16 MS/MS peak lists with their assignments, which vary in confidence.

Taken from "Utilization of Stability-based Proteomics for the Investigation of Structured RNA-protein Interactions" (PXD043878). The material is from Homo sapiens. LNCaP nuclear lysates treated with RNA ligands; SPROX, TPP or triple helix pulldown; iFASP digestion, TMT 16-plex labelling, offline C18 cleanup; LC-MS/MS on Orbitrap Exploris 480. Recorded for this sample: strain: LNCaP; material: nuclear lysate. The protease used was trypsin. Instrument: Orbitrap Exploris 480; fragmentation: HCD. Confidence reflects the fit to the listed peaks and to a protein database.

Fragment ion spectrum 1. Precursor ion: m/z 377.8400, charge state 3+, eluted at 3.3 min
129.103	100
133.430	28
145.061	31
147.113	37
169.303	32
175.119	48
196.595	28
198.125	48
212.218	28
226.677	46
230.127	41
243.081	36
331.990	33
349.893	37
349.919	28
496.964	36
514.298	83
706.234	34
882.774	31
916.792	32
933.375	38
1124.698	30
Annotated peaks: -
Assignment: unassigned

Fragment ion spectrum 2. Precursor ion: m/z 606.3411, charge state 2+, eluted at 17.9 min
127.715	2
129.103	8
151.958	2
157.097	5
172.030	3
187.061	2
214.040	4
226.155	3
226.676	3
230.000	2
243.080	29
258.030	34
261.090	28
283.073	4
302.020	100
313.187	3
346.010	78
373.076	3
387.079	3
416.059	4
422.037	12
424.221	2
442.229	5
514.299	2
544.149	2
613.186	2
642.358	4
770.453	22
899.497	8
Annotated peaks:
y7: 770.453
y8 +E: 899.497
b3 +LQA: 313.187
b4 +E: 442.229
y1-H2O: 129.103
b4-H2O: 424.221
Assignment: LQAEGKTSLHK
Certainty: 0.60
Also possible: none

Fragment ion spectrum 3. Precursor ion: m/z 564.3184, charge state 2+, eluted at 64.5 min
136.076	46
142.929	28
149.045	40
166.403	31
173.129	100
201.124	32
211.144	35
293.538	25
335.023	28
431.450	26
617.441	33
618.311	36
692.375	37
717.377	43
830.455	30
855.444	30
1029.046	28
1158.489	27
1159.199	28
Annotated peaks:
y5: 618.311
y6 +V: 717.377
y7 +L: 830.455
b2 +SL: 201.124
a2: 173.129
Assignment: SLPLVQVDEK
Certainty: 0.90
Also possible: none
Modifications: none
Precursor mass error: -1.0 ppm
Explained intensity: 35%
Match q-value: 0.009
Protein's organism: Homo sapiens

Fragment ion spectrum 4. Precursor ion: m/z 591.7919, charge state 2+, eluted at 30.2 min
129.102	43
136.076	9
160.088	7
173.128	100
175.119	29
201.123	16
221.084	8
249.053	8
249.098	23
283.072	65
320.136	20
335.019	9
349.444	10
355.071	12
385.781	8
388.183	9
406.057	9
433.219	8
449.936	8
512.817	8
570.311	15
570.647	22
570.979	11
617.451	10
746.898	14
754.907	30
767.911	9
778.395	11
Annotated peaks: -
Assignment: unassigned

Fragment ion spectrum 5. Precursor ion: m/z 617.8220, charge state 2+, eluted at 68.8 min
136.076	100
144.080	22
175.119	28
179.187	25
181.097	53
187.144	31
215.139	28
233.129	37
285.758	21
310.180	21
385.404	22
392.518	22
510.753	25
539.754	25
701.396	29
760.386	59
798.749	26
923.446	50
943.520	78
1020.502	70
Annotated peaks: -
Assignment: unidentified

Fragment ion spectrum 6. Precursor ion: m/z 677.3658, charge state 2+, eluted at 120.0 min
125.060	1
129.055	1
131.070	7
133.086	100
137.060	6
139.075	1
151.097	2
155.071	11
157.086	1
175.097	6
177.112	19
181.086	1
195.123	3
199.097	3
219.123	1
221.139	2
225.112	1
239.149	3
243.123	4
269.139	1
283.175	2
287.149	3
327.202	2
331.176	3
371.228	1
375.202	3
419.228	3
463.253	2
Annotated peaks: -
Assignment: not identified

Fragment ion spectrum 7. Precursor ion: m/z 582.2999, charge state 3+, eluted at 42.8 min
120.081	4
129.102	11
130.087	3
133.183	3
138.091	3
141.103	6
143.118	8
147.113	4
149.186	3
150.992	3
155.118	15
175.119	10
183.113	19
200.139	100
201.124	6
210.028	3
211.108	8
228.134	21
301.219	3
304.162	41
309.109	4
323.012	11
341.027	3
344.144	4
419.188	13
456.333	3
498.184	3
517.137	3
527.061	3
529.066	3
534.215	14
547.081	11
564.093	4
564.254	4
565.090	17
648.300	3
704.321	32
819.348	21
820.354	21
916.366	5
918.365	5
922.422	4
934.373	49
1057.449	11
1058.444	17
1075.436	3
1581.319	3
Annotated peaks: -
Assignment: unassigned

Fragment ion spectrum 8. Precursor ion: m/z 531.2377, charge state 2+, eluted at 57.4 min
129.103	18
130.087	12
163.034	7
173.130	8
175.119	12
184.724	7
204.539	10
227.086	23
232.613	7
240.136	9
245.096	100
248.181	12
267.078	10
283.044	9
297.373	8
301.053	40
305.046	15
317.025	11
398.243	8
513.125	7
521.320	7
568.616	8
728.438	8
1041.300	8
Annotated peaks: -
Assignment: no peptide assigned

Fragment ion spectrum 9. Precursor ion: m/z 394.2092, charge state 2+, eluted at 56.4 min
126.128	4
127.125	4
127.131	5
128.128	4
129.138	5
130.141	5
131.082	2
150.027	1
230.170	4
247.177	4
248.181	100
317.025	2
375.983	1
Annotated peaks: -
Assignment: no confident match

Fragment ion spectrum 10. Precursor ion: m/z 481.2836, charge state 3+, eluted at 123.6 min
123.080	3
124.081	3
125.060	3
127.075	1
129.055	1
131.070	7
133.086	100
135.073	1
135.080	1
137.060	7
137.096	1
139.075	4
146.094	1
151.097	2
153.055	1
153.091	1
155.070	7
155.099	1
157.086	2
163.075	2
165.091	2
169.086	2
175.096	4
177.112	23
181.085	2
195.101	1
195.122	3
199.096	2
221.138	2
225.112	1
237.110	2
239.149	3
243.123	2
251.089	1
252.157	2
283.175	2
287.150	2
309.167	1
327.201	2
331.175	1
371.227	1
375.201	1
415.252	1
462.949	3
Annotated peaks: -
Assignment: no reliable match

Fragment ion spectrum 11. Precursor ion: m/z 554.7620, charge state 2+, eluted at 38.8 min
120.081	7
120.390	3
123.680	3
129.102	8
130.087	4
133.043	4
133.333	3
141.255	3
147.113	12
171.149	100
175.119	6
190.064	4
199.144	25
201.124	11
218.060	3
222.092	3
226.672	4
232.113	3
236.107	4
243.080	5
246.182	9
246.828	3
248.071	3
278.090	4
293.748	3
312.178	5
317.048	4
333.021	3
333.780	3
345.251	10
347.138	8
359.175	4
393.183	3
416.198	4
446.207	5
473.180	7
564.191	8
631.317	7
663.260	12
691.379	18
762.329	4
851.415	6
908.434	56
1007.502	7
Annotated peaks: -
Assignment: unidentified

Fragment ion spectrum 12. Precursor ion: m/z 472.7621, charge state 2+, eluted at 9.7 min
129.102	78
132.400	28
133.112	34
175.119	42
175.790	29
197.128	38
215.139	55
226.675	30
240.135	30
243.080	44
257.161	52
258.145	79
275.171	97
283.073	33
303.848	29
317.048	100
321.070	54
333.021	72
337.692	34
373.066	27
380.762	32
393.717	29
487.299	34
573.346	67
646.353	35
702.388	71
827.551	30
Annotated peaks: -
Assignment: unassigned

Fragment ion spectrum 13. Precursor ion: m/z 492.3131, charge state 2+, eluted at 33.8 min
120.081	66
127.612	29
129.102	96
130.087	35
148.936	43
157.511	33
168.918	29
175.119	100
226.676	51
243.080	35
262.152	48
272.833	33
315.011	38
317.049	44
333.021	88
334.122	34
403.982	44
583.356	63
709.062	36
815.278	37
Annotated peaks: -
Assignment: no reliable match

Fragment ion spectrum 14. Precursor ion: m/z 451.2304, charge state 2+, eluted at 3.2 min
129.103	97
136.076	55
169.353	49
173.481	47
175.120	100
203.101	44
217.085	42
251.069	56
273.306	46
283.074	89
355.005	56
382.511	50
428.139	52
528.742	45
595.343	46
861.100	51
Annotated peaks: -
Assignment: no confident match

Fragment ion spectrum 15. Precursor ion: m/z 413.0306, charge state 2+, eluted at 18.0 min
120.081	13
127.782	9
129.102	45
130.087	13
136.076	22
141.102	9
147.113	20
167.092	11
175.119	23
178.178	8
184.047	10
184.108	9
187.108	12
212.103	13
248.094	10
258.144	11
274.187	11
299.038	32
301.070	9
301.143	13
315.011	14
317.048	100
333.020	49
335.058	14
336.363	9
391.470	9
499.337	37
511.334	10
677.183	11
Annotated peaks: -
Assignment: unknown

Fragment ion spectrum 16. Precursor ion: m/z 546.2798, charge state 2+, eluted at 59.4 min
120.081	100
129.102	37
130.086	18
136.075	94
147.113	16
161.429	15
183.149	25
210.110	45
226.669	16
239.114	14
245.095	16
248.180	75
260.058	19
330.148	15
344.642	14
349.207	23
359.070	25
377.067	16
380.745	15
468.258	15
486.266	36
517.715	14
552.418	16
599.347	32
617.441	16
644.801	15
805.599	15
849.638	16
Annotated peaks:
y1 +K: 147.113
y3 +TT: 349.207
y4 +H: 486.266
y5 +L: 599.347
b3 +[Gln->pyro-Glu]-QAF: 330.148
y1-H2O: 129.102
y1-NH3: 130.086
y4-H2O: 468.258
HT internal: 239.114
Imm-F: 120.081
Imm-Y: 136.075
Assignment: [Gln->pyro-Glu]-QAFYLHTTK
Certainty: 0.90
Also possible: none
Modifications: cyclisation to pyroglutamate on the N-terminus
Precursor mass error: +0.3 ppm
Explained intensity: 52%
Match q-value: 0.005
Protein's organism: Homo sapiens